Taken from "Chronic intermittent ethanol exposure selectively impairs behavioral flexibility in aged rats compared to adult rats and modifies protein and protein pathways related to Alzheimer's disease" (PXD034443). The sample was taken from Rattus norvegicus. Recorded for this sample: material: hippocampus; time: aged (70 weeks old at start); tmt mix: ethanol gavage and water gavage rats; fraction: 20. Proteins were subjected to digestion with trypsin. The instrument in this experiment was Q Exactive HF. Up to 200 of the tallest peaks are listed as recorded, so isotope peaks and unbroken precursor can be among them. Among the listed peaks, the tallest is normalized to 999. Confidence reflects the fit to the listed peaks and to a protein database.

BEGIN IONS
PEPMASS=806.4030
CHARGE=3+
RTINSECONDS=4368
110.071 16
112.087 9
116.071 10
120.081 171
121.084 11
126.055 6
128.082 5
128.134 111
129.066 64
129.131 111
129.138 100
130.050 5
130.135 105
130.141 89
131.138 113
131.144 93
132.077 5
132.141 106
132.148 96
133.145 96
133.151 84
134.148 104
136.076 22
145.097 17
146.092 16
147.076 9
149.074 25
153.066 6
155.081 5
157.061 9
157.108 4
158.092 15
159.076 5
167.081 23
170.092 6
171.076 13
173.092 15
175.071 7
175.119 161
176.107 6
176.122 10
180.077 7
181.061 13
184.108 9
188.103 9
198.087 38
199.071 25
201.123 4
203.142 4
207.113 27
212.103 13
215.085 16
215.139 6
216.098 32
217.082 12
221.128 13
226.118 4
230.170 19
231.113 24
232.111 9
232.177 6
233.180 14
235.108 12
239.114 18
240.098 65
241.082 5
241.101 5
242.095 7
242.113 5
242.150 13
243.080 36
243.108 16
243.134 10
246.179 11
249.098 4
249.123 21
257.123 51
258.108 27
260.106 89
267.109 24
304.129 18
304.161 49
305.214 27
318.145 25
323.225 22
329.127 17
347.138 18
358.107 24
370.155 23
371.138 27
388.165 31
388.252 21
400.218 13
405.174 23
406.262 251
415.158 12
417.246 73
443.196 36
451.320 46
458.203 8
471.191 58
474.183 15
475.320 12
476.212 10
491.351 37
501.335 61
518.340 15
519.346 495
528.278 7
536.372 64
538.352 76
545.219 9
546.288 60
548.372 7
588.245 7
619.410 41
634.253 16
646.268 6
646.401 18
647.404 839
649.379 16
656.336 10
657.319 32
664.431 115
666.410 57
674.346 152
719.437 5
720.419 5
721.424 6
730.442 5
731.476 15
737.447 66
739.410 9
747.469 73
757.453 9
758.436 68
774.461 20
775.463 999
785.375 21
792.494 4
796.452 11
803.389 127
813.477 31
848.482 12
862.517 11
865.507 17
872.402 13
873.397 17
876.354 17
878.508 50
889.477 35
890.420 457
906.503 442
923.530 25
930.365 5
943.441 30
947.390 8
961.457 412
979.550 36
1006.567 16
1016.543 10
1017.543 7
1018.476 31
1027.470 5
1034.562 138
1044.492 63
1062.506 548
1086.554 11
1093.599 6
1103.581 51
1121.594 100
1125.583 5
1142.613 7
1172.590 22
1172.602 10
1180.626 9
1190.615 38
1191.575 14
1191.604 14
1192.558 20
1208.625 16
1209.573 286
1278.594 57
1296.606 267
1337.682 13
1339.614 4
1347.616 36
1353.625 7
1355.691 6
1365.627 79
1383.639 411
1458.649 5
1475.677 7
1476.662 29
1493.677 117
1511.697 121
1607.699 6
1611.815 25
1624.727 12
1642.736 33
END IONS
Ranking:
#1 [TMTpro]-TIQQMQSSFTASEQELER (prob. 99%)
Calculated monoisotopic mass: 2416.1865 Da; Mass error: +0.3 ppm; Share of listed intensity explained: 84%; Cleavages seen: 17 of 17; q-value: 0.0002; Source protein: Kinectin 1 (Ktn1, A0A8I6A4W2); Species: Rattus norvegicus; Neutral mass: 2416.187 Da
Peak assignments:
| m/z | ion |
|---|---|
| 775.463 | b4 |
| 647.404 | b3 |
| 1062.506 | y9 |
| 519.346 | b2 |
| 890.420 | y7 |
| 906.503 | b5 |
| 961.457 | y8 |
| 1383.639 | y12 |
| 1209.573 | y10 |
| 1296.606 | y11 |
| 406.262 | b1 |
| 120.081 | imm F |
| 175.119 | y1 |
| 674.346 | y5 |
| 1034.562 | b6 |
| 803.389 | y6 |
| 1511.697 | y13 |
| 1493.677 | y13-H2O |
| 131.138 | tag reporter |
| 128.134 | tag reporter |
| 129.131 | tag reporter |
| 132.141 | tag reporter |
| 130.135 | tag reporter |
| 134.148 | tag reporter |
| 1121.594 | b7 |
| 129.138 | tag reporter |
| 132.148 | tag reporter |
| 133.145 | tag reporter |
| 131.144 | tag reporter |
| 130.141 | tag reporter |
| 260.106 | internal QM |
| 133.151 | tag reporter |
| 1365.627 | y12-H2O |
| 747.469 | a4 |
| 417.246 | y3 |
| 758.436 | b4-NH3 |
| 240.098 | internal EQ-H2O |
| 1044.492 | y9-H2O |
| 501.335 | b2-H2O |
| 546.288 | y4 |
| 1278.594 | y11-H2O |
| 257.123 | internal QQ |
| 1103.581 | b7-H2O |
| 878.508 | a5 |
| 304.161 | y2 |
| 619.410 | a3 |
| 1190.615 | b8-H2O |
| 198.087 | internal QS-H2O |
| 491.351 | a2 |
| 889.477 | b5-NH3 |
| 1642.736 | y14 |
| 216.098 | internal QS |
| 657.319 | y5-NH3 |
| 388.165 | internal QQM |
| 943.441 | y8-H2O |
| 305.214 | intact tag |
| 207.113 | internal SF-CO |
| 258.108 | internal EQ |
| 199.071 | internal SE-H2O |
| 231.113 | internal FT-H2O |
| 249.123 | internal FT |
| 785.375 | y6-H2O |
| 1192.558 | y10-NH3 |
| 347.138 | internal MQS |
| 329.127 | internal MQS-H2O |
| 873.397 | y7-NH3 |
| 145.097 | internal TA-CO |
| 1006.567 | a6 |
| 1208.625 | b8 |
| 474.183 | internal SEQE |
| 173.092 | internal TA |
| 158.092 | y1-NH3 |
| 1191.604 | b8-NH3 |
| 1337.682 | b9-H2O |
| 242.150 | internal IQ |
| 221.128 | internal FT-CO |
| 400.218 | y3-NH3 |
| 217.082 | internal SE |
| 235.108 | internal SF |
| 1624.727 | y14-H2O |
| 121.084 | imm F isotope |
| 243.134 | internal EL |
| 656.336 | y5-H2O |
| 176.122 | y1 isotope |
| 1016.543 | b6-H2O |
| 112.087 | imm R-NH3 |
| 147.076 | internal SS-CO |
| 757.453 | b4-H2O |
| 1180.626 | a8 |
| 157.061 | internal SS-H2O |
| 188.103 | internal QS-CO |
| 232.111 | internal QM-CO |
| 175.071 | internal SS |
| 1017.543 | b6-H2O isotope |
| 528.278 | y4-H2O |
| 1093.599 | a7 |
| 1355.691 | b9 |
| 215.139 | internal EL-CO |
| 155.081 | internal TA-H2O |
| 159.076 | internal AS |
| 241.101 | internal EQ-H2O isotope |
| 157.108 | y1-H2O |